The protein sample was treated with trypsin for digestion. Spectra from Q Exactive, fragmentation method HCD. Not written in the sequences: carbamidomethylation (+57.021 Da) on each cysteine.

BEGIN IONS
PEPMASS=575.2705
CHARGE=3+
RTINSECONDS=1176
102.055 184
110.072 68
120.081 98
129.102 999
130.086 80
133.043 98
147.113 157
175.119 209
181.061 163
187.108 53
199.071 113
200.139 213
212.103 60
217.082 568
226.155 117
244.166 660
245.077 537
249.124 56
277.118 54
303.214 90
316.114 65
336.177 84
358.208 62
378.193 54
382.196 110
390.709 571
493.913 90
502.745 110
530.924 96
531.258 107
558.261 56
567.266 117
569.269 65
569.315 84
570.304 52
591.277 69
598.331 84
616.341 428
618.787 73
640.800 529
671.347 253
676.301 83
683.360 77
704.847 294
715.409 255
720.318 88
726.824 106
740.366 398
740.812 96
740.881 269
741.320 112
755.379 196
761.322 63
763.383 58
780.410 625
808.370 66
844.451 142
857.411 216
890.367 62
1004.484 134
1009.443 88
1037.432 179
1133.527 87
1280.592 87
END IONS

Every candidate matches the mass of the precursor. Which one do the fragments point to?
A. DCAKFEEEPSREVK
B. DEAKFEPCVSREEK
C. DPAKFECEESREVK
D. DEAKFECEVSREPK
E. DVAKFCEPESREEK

Best fit: D
Counting the matched b and y ions gives 4 for A, 13 for B, 1 for C, 20 for D and 1 for E.

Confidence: 0.99
Assignments: 102.055: E immonium | 120.081: F immonium | 129.102: y1-H2O | 130.086: y1-NH3 | 133.043: C(cam) immonium | 147.113: y1 | 187.108: y3++ | 200.139: AK internal | 217.082: a2 | 226.155: y2-H2O | 244.166: y2 | 245.077: b2 | 249.124: FE-CO internal | 277.118: FE internal | 316.114: b3 | 358.208: y6++ | 493.913: y12+++ | 502.745: y8++ | 558.261: y9-H2O++ | 567.266: y9++ | 569.269: prec-H2O+++ | 591.277: b5 | 598.331: y5-H2O | 616.341: y5 | 640.800: y10++ | 676.301: b11++ | 704.847: y11++ | 715.409: y6 | 720.318: b6 | 740.366: y12++ | 844.451: y7 | 1004.484: y8 | 1133.527: y9 | 1280.592: y10